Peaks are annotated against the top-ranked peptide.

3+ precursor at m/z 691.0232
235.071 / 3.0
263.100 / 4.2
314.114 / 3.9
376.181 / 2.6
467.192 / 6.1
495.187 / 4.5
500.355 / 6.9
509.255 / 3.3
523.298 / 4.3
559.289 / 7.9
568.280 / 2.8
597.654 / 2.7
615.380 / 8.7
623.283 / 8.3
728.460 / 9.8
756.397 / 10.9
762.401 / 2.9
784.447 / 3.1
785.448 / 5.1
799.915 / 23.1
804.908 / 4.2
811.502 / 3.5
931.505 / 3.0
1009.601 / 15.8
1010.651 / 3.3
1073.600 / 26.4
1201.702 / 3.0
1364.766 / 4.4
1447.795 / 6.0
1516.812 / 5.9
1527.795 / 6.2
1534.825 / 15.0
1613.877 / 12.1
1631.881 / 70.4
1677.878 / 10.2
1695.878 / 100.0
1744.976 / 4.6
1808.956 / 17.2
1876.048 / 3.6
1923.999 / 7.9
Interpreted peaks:
- 500.355: y_4
- 615.380: y_5 +D
- 728.460: y_6 +L
- 1073.600: y_9 +PTM[+15.9949]
- 1201.702: y_10 +K
- 1364.766: y_11 +Y
- 756.397: y_12^2 +M[+15.9949]
- 799.915: y_13^2 +S
- 1695.878: y_14 +P
- 1808.956: y_15 +L
- 1923.999: y_16 +D
- 263.100: b_2 +FD
- 376.181: b_3 +L
- 811.502: y_7-CH4SO
- 1009.601: y_9-CH4SO
- 1447.795: y_12-CH4SO
- 1534.825: y_13-CH4SO
- 1631.881: y_14-CH4SO
- 1677.878: y_14-H2O
- 235.071: internal SM[+15.9949]
- 495.187: internal PSM[+15.9949]Y
- 623.283: internal PSM[+15.9949]YK
Best match: FDLPSM[+15.9949]YKPTM[+15.9949]LDLVLR [high]
Mods: oxidation on M6 and oxidation on M11
Precursor mass error: -2.5 ppm
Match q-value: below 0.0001
Residues the ladder does not order: P9-M11, L14-R17

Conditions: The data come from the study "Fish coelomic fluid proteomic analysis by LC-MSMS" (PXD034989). The enzyme used for digestion was trypsin. Instrument used: timsTOF Pro.